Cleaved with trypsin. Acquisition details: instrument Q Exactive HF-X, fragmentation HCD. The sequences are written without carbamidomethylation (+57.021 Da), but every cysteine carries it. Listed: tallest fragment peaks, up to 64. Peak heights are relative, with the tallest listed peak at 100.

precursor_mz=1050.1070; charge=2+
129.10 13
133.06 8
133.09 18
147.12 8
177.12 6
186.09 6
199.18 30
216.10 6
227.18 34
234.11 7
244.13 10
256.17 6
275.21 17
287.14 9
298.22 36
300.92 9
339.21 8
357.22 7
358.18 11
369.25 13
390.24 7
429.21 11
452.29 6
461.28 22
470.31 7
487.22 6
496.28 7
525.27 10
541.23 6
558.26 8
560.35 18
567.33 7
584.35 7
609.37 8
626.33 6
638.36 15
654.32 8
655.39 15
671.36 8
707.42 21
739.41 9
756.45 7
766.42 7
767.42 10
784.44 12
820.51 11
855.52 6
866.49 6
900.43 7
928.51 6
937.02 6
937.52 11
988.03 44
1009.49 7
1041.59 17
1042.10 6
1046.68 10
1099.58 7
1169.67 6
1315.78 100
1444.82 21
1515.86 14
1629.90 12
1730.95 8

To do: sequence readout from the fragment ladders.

Since the precursor at m/z 1050.1070 has charge 2+, its neutral mass is 2098.199 Da.

y series, reading in from the C-terminus, initial value water plus a proton (19.018):
y1 147.12: +128.10 = K
y2 275.21: +128.09 = K
y3 390.24: +115.03 = D
y4 461.28: +71.04 = A
y5 560.35: +99.07 = V
y6 707.42: +147.07 = F
y7 820.51: +113.09 = L/I
y9 1046.68: +226.17 = a gap consistent with L/I + L/I
y? 1315.78: +269.10 = a stretch of undetermined residues
y? 1444.82: +129.04 = E
y? 1515.86: +71.04 = A
y? 1629.90: +114.04 = N
y? 1730.95: +101.05 = T
From the last y ion to the whole peptide (MH+): 368.26 = a stretch of undetermined residues

We read the b series from the N-terminus, starting from a proton (1.007):
b2 227.18: +226.17 = a gap consistent with L/I + L/I
b3 298.22: +71.04 = A
b4 369.25: +71.03 = A
b5 470.31: +101.06 = T
b6 584.35: +114.04 = N
b7 655.39: +71.04 = A

From these steps alone: <226.17>AATNAE<269.10><226.17>LFVADKK. L is written for L/I.

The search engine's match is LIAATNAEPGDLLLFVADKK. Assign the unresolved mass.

226.17 Da is LI, whose residues add up to 226.168.
269.10 Da is PGD, whose residues add up to 269.101.
226.17 Da is LL, whose residues add up to 226.168.
Peptide mass: 2098.167 Da (calculated).

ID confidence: 0.99
Identified fragments:
m/z 129.10: y1-H2O
m/z 147.12: y1
m/z 186.09: internal-NA
m/z 199.18: a2
m/z 216.10: internal-TN
m/z 227.18: b2
m/z 244.13: internal-DK
m/z 256.17: internal-IAA
m/z 275.21: y2
m/z 287.14: internal-ATN
m/z 298.22: b3
m/z 358.18: internal-AATN
m/z 369.25: b4
m/z 390.24: y3
m/z 452.29: b5-H2O
m/z 461.28: y4
m/z 470.31: b5
m/z 496.28: internal-PGDLL
m/z 560.35: y5
m/z 567.33: b6-NH3
m/z 584.35: b6
m/z 638.36: b7-NH3
m/z 655.39: b7
m/z 707.42: y6
m/z 766.42: b8-H2O
m/z 820.51: y7
m/z 928.51: y18-NH3^2
m/z 937.02: y18^2
m/z 937.52: y18^2 M+1
m/z 1041.59: precursor-NH3^2
m/z 1046.68: y9
m/z 1315.78: y12
m/z 1444.82: y13
m/z 1515.86: y14
m/z 1629.90: y15
m/z 1730.95: y16